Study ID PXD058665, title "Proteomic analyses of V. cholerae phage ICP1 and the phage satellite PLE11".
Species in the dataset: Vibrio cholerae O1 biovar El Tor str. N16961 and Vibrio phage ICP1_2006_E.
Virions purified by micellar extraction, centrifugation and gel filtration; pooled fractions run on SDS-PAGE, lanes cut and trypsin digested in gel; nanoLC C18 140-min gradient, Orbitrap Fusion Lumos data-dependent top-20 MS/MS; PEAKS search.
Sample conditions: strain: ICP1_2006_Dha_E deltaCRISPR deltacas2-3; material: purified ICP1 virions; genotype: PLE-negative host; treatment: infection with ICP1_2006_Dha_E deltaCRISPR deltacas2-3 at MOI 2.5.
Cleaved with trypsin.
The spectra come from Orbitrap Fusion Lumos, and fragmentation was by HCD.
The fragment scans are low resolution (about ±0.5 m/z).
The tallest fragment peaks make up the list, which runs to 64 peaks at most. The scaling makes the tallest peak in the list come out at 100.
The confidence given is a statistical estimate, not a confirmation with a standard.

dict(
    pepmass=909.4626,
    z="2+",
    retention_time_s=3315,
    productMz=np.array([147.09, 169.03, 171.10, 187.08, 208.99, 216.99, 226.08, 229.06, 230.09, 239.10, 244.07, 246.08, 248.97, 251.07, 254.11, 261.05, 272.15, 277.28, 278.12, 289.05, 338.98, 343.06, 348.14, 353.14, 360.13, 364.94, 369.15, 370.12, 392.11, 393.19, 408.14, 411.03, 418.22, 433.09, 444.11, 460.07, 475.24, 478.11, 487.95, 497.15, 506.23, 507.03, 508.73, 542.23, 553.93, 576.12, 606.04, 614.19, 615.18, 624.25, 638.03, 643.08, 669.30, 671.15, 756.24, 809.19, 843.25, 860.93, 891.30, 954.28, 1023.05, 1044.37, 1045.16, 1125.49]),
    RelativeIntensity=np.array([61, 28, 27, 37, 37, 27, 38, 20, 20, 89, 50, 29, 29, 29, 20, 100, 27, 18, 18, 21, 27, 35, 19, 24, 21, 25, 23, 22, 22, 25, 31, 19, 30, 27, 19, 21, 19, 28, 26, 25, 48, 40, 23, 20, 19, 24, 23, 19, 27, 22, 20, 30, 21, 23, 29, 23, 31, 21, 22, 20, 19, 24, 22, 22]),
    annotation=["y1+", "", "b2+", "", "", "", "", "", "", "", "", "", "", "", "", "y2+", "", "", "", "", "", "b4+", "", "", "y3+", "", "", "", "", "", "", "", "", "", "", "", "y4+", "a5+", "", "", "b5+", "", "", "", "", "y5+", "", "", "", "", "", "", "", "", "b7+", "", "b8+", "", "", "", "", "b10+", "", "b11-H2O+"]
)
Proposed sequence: IGGDYIHSNSVVTDVNK
Match probability: 0.99
Precursor error: +8.3 ppm; From protein: DUF3466 family protein (VC_1485, Q9KRZ8); Location: 334-350; Precursor neutral mass: 1816.911 Da; Residues the ladder does not order: I1-G2, G3-D4, I6-H7, N9-S10